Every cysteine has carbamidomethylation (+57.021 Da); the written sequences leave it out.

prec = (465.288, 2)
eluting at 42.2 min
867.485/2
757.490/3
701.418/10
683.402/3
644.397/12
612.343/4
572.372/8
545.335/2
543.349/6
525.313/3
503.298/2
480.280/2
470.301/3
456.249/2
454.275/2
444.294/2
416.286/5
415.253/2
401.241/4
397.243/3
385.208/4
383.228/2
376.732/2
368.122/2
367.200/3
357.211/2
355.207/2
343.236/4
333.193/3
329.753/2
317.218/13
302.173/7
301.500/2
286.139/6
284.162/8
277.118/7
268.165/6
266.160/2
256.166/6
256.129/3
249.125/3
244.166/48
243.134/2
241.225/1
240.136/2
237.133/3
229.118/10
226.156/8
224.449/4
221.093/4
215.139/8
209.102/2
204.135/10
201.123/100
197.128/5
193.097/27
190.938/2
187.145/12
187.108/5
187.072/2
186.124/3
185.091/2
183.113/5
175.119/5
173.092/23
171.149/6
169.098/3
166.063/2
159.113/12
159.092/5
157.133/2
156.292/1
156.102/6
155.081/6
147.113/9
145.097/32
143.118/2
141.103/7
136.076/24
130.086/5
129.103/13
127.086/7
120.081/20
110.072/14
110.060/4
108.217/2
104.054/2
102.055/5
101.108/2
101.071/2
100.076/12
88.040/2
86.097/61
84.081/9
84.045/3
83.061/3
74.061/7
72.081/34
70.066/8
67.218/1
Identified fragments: [(147.113, "y1 +K"), (244.166, "y2 +P"), (343.236, "y3 +V"), (543.349, "y5 +SL"), (644.397, "y6 +T"), (757.490, "y7 +L"), (173.092, "b2 +AT"), (129.103, "y1-H2O"), (130.086, "y1-NH3"), (226.156, "y2-H2O"), (155.081, "b2-H2O"), (268.165, "b3-H2O"), (456.249, "b5-H2O"), (145.097, "a2"), (284.162, "int(LTS-H2O)"), (302.173, "int(LTS)"), (397.243, "int(SLVP)"), (401.241, "int(TSLV)"), (415.253, "int(LTSL)"), (70.066, "imm P"), (72.081, "imm V"), (74.061, "imm T"), (84.081, "imm K-NH3"), (86.097, "imm L/I"), (101.108, "imm K")]
Candidates, best first:
- ATLTSLVPK, probability 0.99
Chemical formula: C42H76N10O13; Calculated monoisotopic mass: 928.5593 Da; Precursor neutral mass: 928.561 Da; Residues whose order the peaks leave open: A1-T2, S5-L6

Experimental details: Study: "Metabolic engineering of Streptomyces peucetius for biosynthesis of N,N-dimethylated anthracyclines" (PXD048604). The sample comes from Streptomyces peucetius subsp. caesius. Protease used: trypsin. Instrument: Q Exactive HF; fragmentation: HCD.